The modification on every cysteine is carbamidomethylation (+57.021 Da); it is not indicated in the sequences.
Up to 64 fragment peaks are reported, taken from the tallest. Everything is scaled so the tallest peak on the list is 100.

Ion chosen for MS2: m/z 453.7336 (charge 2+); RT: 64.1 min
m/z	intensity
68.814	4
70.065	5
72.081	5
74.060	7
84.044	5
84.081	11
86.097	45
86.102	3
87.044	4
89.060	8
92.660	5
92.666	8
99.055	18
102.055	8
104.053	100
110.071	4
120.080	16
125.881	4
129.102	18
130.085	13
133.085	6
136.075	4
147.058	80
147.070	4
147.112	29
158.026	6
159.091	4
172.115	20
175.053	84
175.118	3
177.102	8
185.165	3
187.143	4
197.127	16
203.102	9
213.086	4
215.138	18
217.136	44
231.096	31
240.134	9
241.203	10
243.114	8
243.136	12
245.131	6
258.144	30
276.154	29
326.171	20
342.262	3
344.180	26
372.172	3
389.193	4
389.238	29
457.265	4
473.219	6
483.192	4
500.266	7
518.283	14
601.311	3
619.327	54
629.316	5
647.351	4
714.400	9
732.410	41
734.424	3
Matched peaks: T immonium (74.06), E-H2O immonium (84.04), K-NH3 immonium (84.08), L/I immonium (86.10), E immonium (102.06), M immonium (104.05), y1-H2O+ (129.10), y1-NH3+ (130.09), a1+ (147.06), y1+ (147.11), b1+ (175.05), internal LT-CO (187.14), internal LT-H2O (197.13), internal TE-CO (203.10), internal TE-H2O (213.09), internal LT (215.14), internal TE (231.10), y2-H2O+ (258.14), y2+ (276.15), internal LTE-H2O (326.17), internal LTE (344.18), internal ELE (372.17), y3+ (389.24), internal LTEL (457.27), internal TELE (473.22), y4-H2O+ (500.27), y4+ (518.28), y5-H2O+ (601.31), y5+ (619.33), y6-H2O+ (714.40), y6+ (732.41)
Rank 1: [+43.0058]-MLTELEK
Assignment confidence: 0.90
Modified residues: carbamylation on the N-terminus
Theoretical neutral mass: 905.4528 Da
Share of listed intensity explained: 75%
Backbone bonds with an ion: 6 of 6
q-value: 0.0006
Measured neutral mass: 905.453 Da
Order taken from the database: none

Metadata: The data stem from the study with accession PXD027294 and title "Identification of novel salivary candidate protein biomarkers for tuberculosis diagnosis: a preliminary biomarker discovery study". This one is from Homo sapiens. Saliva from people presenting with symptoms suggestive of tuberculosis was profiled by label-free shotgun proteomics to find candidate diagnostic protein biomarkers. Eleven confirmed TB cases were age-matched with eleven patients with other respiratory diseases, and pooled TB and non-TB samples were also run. Digestion protease: trypsin. Recorded with HCD fragmentation (instrument: Q Exactive).